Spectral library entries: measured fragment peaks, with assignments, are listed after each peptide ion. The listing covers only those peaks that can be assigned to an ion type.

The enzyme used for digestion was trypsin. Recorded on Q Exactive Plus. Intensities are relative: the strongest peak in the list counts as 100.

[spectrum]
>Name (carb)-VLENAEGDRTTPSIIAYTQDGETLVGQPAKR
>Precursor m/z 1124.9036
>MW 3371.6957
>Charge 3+
136.0751 (23) <imm. Y>
143.0814 (18) <b_1>
175.1189 (42) <y_1>
185.0919 (9) <int(PS)>
243.1353 (5) <int(LE)>
256.1649 (28) <b_2>
280.1656 (18) <int(PSI-H2O)>
297.1911 (7) <int(PAK)>
298.1767 (7) <int(PSI)>
357.1768 (8) <int(LEN)>
385.2078 (8) <b_3>
411.2586 (6) <int(PSII)>
471.3036 (91) <y_4>
482.2954 (6) <int(PSIIA)>
485.2970 (17) <y_9 2+>
570.2896 (21) <b_5>
578.3291 (30) <y_11 2+>
599.3633 (9) <y_5>
606.2862 (26) <b_11-H2O 2+>
656.3827 (100) <y_6>
698.3271 (9) <b_13-H2O 2+>
750.3953 (8) <y_14 2+>
750.8954 (9) <y_14 2+ iso1>
754.8735 (11) <b_14-H2O 2+>
755.4594 (54) <y_7>
831.9243 (10) <y_15 2+>
867.4438 (10) <y_16 2+>
868.5413 (23) <y_8>
969.5762 (38) <y_9>
1098.6285 (9) <y_10>
1119.2341 (28) <p-NH3 3+>
1128.5266 (6) <b_10>
1155.6503 (55) <y_11>
1212.5645 (11) <b_11-NH3>
1229.5746 (72) <b_11>
1270.6714 (38) <y_12>
1395.6462 (18) <b_13-H2O>
1398.7369 (34) <y_13>
1498.7483 (8) <a_14>
1499.7900 (50) <y_14>
1526.7523 (34) <b_14>
1622.8073 (7) <b_15-NH3>
1639.8315 (22) <b_15>
1662.8468 (29) <y_15>
1710.8568 (20) <b_16>
1733.8855 (21) <y_16>
1846.9663 (8) <y_17>
Match probability: 90%